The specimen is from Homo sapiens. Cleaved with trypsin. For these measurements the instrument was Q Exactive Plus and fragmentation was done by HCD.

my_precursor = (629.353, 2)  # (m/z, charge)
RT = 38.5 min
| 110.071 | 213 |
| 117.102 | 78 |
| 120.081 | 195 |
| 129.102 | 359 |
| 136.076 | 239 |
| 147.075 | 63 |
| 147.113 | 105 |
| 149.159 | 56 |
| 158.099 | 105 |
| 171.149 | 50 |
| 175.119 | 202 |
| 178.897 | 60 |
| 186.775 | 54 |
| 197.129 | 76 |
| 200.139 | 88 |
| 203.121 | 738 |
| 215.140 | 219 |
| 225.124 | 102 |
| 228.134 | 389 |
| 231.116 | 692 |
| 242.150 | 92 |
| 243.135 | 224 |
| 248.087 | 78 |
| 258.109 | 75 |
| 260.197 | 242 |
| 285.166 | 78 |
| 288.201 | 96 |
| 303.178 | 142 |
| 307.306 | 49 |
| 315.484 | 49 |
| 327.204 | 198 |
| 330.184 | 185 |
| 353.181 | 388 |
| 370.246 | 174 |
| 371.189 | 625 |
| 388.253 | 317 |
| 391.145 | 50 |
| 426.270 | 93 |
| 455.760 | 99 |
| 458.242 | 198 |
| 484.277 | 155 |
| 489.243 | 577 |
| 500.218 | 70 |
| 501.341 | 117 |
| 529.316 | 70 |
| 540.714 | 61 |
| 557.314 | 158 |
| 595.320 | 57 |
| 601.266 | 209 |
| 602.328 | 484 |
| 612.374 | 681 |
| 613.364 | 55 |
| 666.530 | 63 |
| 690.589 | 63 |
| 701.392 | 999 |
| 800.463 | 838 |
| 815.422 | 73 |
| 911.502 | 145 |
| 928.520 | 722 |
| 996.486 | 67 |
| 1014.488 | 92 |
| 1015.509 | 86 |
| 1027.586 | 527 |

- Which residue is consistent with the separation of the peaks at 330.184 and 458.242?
  Gap 128.058: glutamine (Q), residue mass 128.059.

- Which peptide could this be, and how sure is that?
  MVVQVVIGEQR [very high]

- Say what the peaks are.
  175.119 -> y1, 200.139 -> internal VQ-28, 203.121 -> a2, 228.134 -> internal VQ, 231.116 -> b2, 258.109 -> internal EQ, 285.166 -> y2-18, 303.178 -> y2, 327.204 -> internal VVQ, 330.184 -> b3, 426.270 -> internal VVQV, 455.760 -> y8-18^2, 458.242 -> b4, 489.243 -> y4, 529.316 -> a5, 557.314 -> b5, 602.328 -> y5, 701.392 -> y6, 800.463 -> y7, 911.502 -> y8-17, 928.520 -> y8, 1027.586 -> y9